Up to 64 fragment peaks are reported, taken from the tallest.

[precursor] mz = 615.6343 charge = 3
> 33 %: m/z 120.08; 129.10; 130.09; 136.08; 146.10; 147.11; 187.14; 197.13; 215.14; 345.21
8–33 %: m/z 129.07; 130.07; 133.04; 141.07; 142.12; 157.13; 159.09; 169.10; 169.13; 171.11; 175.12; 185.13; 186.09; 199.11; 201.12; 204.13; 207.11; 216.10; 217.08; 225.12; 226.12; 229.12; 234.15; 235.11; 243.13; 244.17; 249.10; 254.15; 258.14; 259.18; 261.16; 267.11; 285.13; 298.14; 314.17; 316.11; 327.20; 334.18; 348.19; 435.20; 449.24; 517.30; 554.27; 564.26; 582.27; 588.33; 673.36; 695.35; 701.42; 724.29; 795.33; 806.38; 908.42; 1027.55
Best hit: ELPAEHFILAC[Carbamidomethyl]DTNSK
Confidence in the match: confident
Mods: carbamidomethylation on C11
Monoisotopic mass: 1843.8774 Da
Bonds covered: 9 of 15
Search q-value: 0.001
Protein match: Cytidylyltransferase domain protein (TDE_1917, Q73LE8)
Protein positions: 44-59
Measured neutral mass: 1843.881 Da
Ion assignments:
120.08	imm. F
129.10	y1-H2O
130.09	y1-NH3
133.04	imm. C(cam)
147.11	y1
215.14	a2
225.12	y4²⁺
234.15	y2
243.13	b2
298.14	PAE internal
348.19	y3
435.20	PAEH internal
449.24	y4
564.26	y5
582.27	PAEHF internal
695.35	PAEHFI internal
724.29	y6
795.33	y7
806.38	b14²⁺
908.42	y8

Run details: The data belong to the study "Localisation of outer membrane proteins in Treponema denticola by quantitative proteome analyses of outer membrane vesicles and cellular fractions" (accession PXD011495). Taxon: Treponema denticola ATCC 35405. Digestion enzyme: trypsin. Setup: Q Exactive, HCD.